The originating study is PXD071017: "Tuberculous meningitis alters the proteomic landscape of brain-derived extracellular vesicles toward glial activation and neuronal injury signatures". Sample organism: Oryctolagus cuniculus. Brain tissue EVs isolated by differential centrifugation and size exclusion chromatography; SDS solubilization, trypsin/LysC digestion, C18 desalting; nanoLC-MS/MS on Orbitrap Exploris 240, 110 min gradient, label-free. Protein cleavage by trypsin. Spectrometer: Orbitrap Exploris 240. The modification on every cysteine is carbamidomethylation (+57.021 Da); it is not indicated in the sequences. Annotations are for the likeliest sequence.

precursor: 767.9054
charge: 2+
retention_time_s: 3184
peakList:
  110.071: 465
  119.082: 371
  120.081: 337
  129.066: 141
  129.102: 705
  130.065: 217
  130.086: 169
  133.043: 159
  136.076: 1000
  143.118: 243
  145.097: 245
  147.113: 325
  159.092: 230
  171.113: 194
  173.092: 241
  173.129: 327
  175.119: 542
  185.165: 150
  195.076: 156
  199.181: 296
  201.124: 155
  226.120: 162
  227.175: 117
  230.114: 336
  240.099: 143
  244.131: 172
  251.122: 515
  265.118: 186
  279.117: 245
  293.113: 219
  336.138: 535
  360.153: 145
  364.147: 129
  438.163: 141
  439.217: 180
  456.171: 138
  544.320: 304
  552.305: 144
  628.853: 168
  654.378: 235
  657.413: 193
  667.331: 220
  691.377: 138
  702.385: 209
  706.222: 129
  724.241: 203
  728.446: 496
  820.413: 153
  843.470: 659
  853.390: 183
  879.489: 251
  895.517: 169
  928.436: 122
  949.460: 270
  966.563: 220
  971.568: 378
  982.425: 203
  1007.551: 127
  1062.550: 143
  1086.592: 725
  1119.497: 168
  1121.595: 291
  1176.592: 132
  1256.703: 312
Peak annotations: 120.081 immonium F, 175.119 y1, 251.122 a2, 279.117 b2, 336.138 b3, 544.320 y5, 628.853 y12^2, 657.413 y6, 702.385 y13^2, 728.446 y7, 843.470 y8, 971.568 y9, 1086.592 y10, 1256.703 y12
Proposed peptides:
1) MFGIDKDAIAQAVR [0.99]
Modified residues: none; Precursor mass error: -0.7 ppm; Intensity explained: 33%; Backbone bonds with an ion: 10 of 13; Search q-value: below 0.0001; From protein: Transketolase (TKT, G1TAH7); Residues: 604-617; Protein's organism: Oryctolagus cuniculus; Measured neutral mass: 1533.796 Da; Order not shown by the fragments: A10-V13
Probable second peptide in the scan: TASGVNQLVDIYEK (2+, m/z 768.90): 147.113 y1, 173.092 b2, 439.217 y3, 552.305 y4, 667.331 y5, 879.489 y7